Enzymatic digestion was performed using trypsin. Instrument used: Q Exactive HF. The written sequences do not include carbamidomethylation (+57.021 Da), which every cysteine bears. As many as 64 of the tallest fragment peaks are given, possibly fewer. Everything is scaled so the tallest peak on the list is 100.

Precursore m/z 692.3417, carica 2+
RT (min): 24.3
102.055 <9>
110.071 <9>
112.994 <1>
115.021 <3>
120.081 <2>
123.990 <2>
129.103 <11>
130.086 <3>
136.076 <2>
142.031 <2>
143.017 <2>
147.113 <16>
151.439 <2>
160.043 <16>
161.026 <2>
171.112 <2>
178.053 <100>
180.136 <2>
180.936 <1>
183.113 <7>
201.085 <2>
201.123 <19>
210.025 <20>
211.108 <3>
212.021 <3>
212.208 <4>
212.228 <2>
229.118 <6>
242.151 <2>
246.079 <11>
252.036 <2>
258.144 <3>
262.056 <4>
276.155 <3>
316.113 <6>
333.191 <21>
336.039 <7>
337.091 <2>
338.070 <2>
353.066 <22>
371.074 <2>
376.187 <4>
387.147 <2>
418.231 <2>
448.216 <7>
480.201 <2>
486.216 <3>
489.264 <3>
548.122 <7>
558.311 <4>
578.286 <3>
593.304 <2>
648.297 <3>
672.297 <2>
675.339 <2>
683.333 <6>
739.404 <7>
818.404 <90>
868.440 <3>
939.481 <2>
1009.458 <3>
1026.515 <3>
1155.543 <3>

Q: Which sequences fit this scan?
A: EVESAEHLAAAEK
Certainty: high, 99%

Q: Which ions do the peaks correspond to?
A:
a1 102.055
immonium H 110.071
y1-H2O 129.103
y1-NH3 130.086
y1 147.113
a2 201.123
b2-H2O 211.108
b2 229.118
y2-H2O 258.144
y2 276.155
y4 418.231
b8++ 448.216
y5 489.264
y11++ 578.286
prec-H2O++ 683.333
y7 739.404
y8 868.440
y9 939.481
y10 1026.515
y11 1155.543

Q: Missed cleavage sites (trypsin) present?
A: No.